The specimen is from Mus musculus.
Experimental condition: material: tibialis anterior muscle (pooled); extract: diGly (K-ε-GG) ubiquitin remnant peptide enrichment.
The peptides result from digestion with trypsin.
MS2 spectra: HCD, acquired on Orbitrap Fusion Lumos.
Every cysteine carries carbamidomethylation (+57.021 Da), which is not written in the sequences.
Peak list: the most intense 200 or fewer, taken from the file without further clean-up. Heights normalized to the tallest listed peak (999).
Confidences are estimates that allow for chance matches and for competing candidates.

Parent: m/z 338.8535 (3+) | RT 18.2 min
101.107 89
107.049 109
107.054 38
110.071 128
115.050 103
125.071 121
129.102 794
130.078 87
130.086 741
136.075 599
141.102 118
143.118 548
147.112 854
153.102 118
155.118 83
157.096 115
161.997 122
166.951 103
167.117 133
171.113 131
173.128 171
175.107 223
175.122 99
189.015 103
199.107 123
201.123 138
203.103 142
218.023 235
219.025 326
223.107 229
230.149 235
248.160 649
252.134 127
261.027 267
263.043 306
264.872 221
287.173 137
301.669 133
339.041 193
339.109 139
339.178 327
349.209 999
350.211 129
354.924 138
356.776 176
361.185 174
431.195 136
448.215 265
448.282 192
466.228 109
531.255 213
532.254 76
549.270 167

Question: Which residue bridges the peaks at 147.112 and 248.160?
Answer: With a residue mass of 101.048, threonine (T) matches the gap of 101.048.

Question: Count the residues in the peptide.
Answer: The peptide has 9 residues.

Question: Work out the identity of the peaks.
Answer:
147.112	y(1) +K
248.160	y(2) +T
349.209	y(3) +T
175.107	y(3)++
466.228	b(4)
129.102	y(1)-H2O
130.086	y(1)-NH3
230.149	y(2)-H2O
199.107	b(2)-NH3
361.185	b(3)-H2O
448.215	b(4)-H2O
549.270	b(5)-H2O
101.107	a(1)
173.128	internal TV-CO
201.123	internal TV
203.103	internal TT
136.075	imm Y
350.211	y(3) 13C

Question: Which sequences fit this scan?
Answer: KSYSTVTTK (99%)

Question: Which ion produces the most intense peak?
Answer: The ion y(3) accounts for m/z 349.209: the last 3 residues (TTK), charge 1+.

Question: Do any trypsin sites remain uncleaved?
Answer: The peptide has 1, after K1.